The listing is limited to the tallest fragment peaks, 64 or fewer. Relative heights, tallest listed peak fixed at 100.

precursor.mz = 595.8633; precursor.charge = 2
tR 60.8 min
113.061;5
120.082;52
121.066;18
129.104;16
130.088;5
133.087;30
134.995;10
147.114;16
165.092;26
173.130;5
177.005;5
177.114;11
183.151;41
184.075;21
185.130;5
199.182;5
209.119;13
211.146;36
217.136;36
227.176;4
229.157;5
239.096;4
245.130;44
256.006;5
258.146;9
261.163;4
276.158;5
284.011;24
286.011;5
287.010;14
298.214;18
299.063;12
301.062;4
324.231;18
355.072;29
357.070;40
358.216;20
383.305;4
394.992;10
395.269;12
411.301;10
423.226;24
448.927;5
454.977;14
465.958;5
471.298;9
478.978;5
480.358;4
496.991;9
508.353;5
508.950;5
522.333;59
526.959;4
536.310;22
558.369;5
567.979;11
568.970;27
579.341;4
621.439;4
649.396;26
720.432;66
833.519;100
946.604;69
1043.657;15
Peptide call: FPLLALLFEK
Match confidence: likely
Runners-up: FPLLALIFEK (long shot)
Ions assigned under the best match: y7 (833.519), y8 (946.604), y6 (720.432), y9++ (522.333), Imm-F (120.082), b2 (245.130), internal-PL-CO (183.151), a2 (217.136), internal-PL (211.146), y5 (649.396), y3 (423.226), y4 (536.310), b3 (358.216), internal-LLA (298.214), internal-PLL (324.231), y1-H2O (129.104), y1 (147.114), y9 (1043.657), internal-PLLA (395.269), internal-LLAL (411.301), b4 (471.298), y2-H2O (258.146), y2 (276.158), internal-PLLAL (508.353), internal-LA (185.130), y1-NH3 (130.088), internal-LL-CO (199.182), internal-PLLALL (621.439), internal-LF (261.163), internal-LL (227.176)

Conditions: Sampled organism(s): Homo sapiens. Precursors were fragmented using HCD.